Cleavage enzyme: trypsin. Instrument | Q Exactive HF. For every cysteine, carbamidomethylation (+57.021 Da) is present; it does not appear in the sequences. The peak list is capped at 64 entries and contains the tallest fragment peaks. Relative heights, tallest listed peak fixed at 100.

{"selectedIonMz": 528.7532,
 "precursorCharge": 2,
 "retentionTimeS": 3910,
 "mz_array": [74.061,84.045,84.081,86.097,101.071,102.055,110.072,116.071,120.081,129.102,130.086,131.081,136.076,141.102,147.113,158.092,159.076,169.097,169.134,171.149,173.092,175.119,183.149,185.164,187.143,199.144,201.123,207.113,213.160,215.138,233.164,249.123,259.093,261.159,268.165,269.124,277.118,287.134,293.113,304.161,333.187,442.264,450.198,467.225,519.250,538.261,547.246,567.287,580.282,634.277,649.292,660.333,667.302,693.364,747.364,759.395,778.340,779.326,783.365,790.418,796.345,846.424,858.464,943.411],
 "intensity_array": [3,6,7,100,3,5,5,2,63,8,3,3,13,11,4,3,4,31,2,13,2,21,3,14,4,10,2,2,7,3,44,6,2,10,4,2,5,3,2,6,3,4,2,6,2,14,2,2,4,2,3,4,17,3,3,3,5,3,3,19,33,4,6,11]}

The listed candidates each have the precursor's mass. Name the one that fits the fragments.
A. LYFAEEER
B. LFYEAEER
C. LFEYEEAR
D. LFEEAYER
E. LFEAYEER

D, which is LFEEAYER. Matched b and y ion counts: 3 for A, 5 for B, 5 for C, 8 for D and 6 for E.

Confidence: almost certain, 99%
Marked peaks:
ion	m/z
imm. E-H2O	84.045
imm. L/I	86.097
imm. E	102.055
imm. F	120.081
imm. Y	136.076
y1-NH3	158.092
y1	175.119
a2	233.164
int. FE-CO	249.123
int. EE	259.093
b2	261.159
int. FE	277.118
y2-NH3	287.134
int. YE	293.113
y2	304.161
y3-NH3	450.198
y3	467.225
y4	538.261
y5-H2O	649.292
y5	667.302
y6-H2O	778.340
y6-NH3	779.326
y6	796.345
y7	943.411